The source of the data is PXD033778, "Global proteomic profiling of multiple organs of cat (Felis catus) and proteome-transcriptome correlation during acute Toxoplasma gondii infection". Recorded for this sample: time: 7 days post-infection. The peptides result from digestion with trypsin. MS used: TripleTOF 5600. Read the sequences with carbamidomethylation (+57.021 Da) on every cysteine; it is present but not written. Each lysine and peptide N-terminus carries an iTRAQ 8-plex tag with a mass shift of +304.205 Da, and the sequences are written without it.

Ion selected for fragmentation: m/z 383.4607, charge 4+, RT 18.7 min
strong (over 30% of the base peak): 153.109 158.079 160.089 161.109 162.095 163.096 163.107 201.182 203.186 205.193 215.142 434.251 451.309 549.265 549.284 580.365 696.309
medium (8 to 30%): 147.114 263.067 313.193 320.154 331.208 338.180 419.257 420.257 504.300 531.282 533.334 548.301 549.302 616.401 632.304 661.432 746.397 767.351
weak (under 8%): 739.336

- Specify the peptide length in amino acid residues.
  A total of 8 residues.

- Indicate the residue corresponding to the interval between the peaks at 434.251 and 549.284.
  For a gap of 115.033, the match is aspartate (D), with residue mass 115.027.

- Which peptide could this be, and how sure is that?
  EDM(ox)AALEK
Confidence: 0.99

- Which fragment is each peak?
    549.284 b2
  451.309 y1
  434.251 b1
  696.309 b3
  580.365 y2
  531.282 b2-H2O
  549.302 y7 2+
  767.351 b4